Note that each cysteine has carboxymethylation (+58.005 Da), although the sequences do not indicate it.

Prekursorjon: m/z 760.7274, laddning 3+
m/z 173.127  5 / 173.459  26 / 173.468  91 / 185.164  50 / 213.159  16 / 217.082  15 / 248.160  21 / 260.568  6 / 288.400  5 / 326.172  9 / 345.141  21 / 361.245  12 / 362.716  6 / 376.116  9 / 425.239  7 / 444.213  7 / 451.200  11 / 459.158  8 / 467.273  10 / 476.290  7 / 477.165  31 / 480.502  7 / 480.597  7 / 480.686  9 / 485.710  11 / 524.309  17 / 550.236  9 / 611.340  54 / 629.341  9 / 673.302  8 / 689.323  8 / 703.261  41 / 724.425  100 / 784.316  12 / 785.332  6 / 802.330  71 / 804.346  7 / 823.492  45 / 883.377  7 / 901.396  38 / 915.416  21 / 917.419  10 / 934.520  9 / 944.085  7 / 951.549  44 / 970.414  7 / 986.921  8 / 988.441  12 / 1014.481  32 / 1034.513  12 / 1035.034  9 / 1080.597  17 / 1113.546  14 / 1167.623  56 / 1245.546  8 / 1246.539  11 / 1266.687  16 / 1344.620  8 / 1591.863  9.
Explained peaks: 248.160 (y2 +TK); 361.245 (y3 +L); 524.309 (y4 +Y); 611.340 (y5 +S); 724.425 (y6 +I); 362.716 (y6 2+); 823.492 (y7 +V); 951.549 (y8 +Q); 1080.597 (y9 +E); 1167.623 (y10 +S); 1266.687 (y11 +V); 1591.863 (y14 +PEV); 1034.513 (y18 2+); 213.159 (b2 +LV); 425.239 (b4 +PD); 689.323 (b6 +M[Dioxidation]T); 915.416 (b8 +PE); 1014.481 (b9 +V); 1113.546 (b10 +V); 934.520 (y8-NH3); 467.273 (y8-H2O 2+); 185.164 (a2); 217.082 (int. SE); 326.172 (int. PEV); 345.141 (int. SEQ); 376.116 (int. PDM[Dioxidation]); 477.165 (int. PDM[Dioxidation]T); 703.261 (int. PDM[Dioxidation]TPE)
Match: LVPDM[Dioxidation]TPEVVSEQVISYLTK
Probability: 0.85
Alternatives: n/a
Calculated mass: 2279.1607 Da
Bond coverage: 14 of 19
Measured neutral mass: 2279.160 Da
Residues the ladder does not order: L1-V2, P3-D4, M5-T6, P7-E8, T19-K20

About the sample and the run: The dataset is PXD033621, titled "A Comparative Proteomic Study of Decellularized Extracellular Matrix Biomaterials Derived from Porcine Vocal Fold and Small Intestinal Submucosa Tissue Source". This sample is of Sus scrofa origin. Sample details: material: small intestinal submucosa; treatment: decellularized (commercial). Proteins were digested with trypsin. The mass spectrometer was Orbitrap Fusion.